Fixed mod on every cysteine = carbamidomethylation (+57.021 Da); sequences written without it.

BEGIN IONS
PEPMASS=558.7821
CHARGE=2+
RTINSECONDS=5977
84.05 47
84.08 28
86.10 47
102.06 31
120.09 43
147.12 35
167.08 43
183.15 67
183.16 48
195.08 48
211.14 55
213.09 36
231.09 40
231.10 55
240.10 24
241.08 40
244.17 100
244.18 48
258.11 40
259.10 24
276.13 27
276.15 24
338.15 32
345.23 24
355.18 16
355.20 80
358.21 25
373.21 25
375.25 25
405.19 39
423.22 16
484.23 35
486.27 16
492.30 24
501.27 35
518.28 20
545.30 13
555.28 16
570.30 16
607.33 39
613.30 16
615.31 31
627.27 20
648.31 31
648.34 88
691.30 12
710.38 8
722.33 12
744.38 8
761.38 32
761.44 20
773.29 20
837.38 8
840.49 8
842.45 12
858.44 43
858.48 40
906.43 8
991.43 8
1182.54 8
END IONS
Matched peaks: y2 +PK (244.17), y3 +E (373.21), y4 +Q (501.27), y5 +F (648.34), y6 +L (761.44), y7 +P (858.48), b2 +EE (259.10), y3-H2O (355.20), y4-NH3 (484.23), b2-H2O (241.08), a2 (231.10), internal PLF (358.21)
Hits: {"EEPLFQEPK": "99%"}
Elemental formula: C51H77N11O17 | Calculated monoisotopic mass: 1115.5499 Da | Bond coverage: 6 of 8 | Residues the ladder does not order: P8-K9

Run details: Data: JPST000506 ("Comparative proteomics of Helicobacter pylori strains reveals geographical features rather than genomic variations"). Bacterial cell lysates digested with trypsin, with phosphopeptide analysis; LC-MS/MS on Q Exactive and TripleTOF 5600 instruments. Sample details: organism: Helicobacter pylori. The peptides come from proteins digested with trypsin.